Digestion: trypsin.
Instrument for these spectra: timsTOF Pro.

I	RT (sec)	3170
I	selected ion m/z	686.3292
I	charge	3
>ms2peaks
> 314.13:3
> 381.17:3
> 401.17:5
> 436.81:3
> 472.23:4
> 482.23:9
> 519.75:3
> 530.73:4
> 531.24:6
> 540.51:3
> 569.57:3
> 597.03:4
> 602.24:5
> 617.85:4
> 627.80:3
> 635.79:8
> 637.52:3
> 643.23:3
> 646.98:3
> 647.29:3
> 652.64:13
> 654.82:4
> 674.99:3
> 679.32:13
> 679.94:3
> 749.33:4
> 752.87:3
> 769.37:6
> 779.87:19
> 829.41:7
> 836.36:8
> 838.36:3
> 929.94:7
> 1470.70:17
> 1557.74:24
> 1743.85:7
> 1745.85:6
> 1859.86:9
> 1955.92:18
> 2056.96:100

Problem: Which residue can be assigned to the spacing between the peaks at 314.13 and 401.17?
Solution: They sit 87.04 apart, and that matches serine (S) (residue mass 87.03).

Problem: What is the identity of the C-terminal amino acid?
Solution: Residue: lysine (K).

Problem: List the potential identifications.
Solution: {"TPDSVSISPLSHSGPMMEGK": "confident, 99%"}

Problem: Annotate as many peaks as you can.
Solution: {"749.33": "y_7", "836.36": "y_8", "530.73": "y_10++", "635.79": "y_12++", "679.32": "y_13++", "1470.70": "y_14", "1557.74": "y_15", "1743.85": "y_17", "929.94": "y_18++", "1955.92": "y_19", "652.64": "y_19+++", "314.13": "b_3", "401.17": "b_4", "654.82": "b_13++", "482.23": "b_5-H2O", "769.37": "b_8-H2O", "2056.96": "parent"}